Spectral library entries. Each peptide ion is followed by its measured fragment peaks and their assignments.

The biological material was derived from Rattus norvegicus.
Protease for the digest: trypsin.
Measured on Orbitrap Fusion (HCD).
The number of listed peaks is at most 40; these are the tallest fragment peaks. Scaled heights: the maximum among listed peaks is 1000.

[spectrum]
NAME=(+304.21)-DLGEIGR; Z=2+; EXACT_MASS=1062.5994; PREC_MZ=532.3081
mass/charge  Rel. Int.    label
158.0928     207          y1-17
171.1132     86           int LG
172.1083     80
175.1193     442          y1
187.0718     46           int GE
197.1287     30
215.1143     139          y2-17
225.8198     77
230.1706     56
232.1408     131          y2
233.1808     33
259.1061     30
260.1029     30
271.1751     36
300.1559     219          int LGE
305.2147     76           intact tag
306.6933     31
328.1983     99           y3-17
345.2251     368          y3
357.1772     31           int GEIG
385.2451     42
413.2398     34           int LGEI
420.2422     185          b1
442.2743     103
451.3206     44
590.3480     150          b3
627.3465     31           y6-17
644.3741     1000         y6
691.3956     103          a4
719.3906     263          b4
885.4454     54
886.4467     61
889.4560     52
890.4586     55
891.4681     62
902.4726     151
903.4717     251
906.4830     145
907.4861     189
908.4892     296
Confidence in the match: 90%